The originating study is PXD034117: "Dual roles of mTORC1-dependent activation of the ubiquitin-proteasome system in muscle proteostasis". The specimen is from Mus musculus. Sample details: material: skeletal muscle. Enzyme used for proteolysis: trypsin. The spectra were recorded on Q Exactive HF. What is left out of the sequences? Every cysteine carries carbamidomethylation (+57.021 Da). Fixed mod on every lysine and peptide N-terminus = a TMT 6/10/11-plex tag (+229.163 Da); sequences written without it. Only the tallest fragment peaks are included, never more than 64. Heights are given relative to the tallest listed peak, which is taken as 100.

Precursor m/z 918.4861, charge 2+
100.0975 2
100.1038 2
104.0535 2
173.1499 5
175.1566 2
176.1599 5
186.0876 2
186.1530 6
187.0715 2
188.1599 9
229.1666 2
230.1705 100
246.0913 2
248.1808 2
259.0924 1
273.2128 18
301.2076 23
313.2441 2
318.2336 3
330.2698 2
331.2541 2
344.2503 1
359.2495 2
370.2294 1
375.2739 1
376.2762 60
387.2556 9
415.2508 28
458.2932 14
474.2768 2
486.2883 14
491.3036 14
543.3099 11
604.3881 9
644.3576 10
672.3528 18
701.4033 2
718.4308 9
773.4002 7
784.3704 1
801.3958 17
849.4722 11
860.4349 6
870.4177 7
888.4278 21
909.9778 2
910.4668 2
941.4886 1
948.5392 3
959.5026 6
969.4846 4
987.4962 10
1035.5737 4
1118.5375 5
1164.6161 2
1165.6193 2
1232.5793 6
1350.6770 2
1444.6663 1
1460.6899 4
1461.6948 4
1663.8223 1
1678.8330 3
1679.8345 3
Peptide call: ANAGEESVMNLDK
Conf.: confident
Modified residues: only the fixed ones | Error: +4.1 ppm | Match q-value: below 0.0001 | Protein: Succinate dehydrogenase [ubiquinone] flavoprotein subunit, mitochondrial (Sdha, Q8K2B3) | Protein's organism: Mus musculus | Observed mass: 1834.958 Da | Residues the ladder does not order: none
Assignments:
100.0975 2 unassigned
100.1038 2 unassigned
104.0535 2 immonium M
173.1499 5 unassigned
175.1566 2 unassigned
176.1599 5 unassigned
186.0876 2 int NA
186.1530 6 unassigned
187.0715 2 int GE
188.1599 9 unassigned
229.1666 2 unassigned
230.1705 100 whole tag
246.0913 2 int MN
248.1808 2 unassigned
259.0924 1 int EE
273.2128 18 a1+
301.2076 23 b1+
313.2441 2 unassigned
318.2336 3 unassigned
330.2698 2 unassigned
331.2541 2 unassigned
344.2503 1 unassigned
359.2495 2 y1-NH3+
370.2294 1 unassigned
375.2739 1 unassigned
376.2762 60 y1+
387.2556 9 a2+
415.2508 28 b2+
458.2932 14 a3+
474.2768 2 y2-NH3+
486.2883 14 b3+
491.3036 14 y2+
543.3099 11 b4+
604.3881 9 y3+
644.3576 10 a5+
672.3528 18 b5+
701.4033 2 y4-NH3+
718.4308 9 y4+
773.4002 7 a6+
784.3704 1 b6-NH3+
801.3958 17 b6+
849.4722 11 y5+
860.4349 6 a7+
870.4177 7 b7-H2O+
888.4278 21 b7+
909.9778 2 precursor-NH3++
910.4668 2 unassigned
941.4886 1 unassigned
948.5392 3 y6+
959.5026 6 a8+
969.4846 4 b8-H2O+
987.4962 10 b8+
1035.5737 4 y7+
1118.5375 5 b9+
1164.6161 2 y8+
1165.6193 2 y8+ M+1
1232.5793 6 b10+
1350.6770 2 y10+
1444.6663 1 unassigned
1460.6899 4 b12+
1461.6948 4 b12+ M+1
1663.8223 1 unassigned
1678.8330 3 unassigned
1679.8345 3 unassigned